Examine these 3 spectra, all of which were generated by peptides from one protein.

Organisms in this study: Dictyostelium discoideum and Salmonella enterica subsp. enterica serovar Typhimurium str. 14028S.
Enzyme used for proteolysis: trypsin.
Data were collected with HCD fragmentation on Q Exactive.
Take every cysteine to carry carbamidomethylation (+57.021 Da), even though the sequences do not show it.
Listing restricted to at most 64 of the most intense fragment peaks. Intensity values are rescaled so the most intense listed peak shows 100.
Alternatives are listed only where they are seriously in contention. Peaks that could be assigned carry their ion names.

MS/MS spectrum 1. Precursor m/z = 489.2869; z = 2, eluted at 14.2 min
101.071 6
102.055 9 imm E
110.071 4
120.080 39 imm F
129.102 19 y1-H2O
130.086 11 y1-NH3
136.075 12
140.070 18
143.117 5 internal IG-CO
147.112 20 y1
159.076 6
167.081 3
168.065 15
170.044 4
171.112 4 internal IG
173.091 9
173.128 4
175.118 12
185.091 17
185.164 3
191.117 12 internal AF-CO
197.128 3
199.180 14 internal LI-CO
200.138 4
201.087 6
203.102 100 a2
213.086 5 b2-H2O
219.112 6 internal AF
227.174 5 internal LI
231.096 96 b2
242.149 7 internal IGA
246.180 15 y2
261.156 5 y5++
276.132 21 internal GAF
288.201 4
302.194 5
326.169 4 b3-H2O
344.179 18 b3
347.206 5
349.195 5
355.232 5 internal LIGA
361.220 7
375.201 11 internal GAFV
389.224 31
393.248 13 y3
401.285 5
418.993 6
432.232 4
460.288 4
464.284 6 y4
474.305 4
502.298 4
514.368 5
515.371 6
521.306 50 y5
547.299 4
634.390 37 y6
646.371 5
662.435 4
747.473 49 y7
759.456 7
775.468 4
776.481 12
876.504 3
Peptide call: TELIGAFVK
Conf.: near certain, 99%
Lower-ranked matches: none found

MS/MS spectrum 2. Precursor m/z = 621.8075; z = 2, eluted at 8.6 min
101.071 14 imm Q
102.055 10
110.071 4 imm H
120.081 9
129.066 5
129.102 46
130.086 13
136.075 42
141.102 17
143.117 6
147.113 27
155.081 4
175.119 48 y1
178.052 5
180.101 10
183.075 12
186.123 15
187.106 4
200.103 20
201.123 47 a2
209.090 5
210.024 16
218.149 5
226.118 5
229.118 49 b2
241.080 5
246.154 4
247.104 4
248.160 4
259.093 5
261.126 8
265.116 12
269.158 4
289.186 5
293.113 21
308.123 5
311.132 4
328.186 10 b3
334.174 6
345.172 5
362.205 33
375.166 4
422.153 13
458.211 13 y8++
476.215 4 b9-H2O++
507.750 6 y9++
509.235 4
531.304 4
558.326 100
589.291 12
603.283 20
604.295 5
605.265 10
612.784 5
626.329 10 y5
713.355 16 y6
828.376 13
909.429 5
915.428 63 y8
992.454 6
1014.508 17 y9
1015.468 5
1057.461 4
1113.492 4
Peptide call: DLVSDSSQHVR
Conf.: very likely, 90%
Lower-ranked matches: none found

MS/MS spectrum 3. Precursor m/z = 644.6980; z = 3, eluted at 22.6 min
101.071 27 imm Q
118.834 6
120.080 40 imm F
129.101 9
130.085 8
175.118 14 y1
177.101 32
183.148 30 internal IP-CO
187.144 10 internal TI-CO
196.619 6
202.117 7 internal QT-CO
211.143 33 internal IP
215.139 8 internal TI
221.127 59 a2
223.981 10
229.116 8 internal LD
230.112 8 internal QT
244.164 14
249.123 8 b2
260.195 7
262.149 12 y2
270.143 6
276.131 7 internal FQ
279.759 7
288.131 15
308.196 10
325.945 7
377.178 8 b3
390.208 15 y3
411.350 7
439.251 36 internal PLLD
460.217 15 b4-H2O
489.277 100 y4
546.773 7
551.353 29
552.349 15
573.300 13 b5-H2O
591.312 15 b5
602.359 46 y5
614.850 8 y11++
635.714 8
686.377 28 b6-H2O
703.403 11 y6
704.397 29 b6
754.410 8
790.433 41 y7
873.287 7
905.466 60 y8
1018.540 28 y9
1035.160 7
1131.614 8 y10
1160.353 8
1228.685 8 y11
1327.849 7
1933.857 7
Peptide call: TFQTIIPLLDSTIVQSR
Conf.: near certain, 99%
Lower-ranked matches: none found

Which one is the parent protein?
Protein phosphatase 2A scaffold subunit (pppA, Q54QR9, Dictyostelium discoideum).

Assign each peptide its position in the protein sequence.
TELIGAFVK (283-291), DLVSDSSQHVR (330-340), TFQTIIPLLDSTIVQSR (541-557).

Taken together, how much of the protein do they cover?
The sequence coverage is 37 of 584 residues, equal to 6%.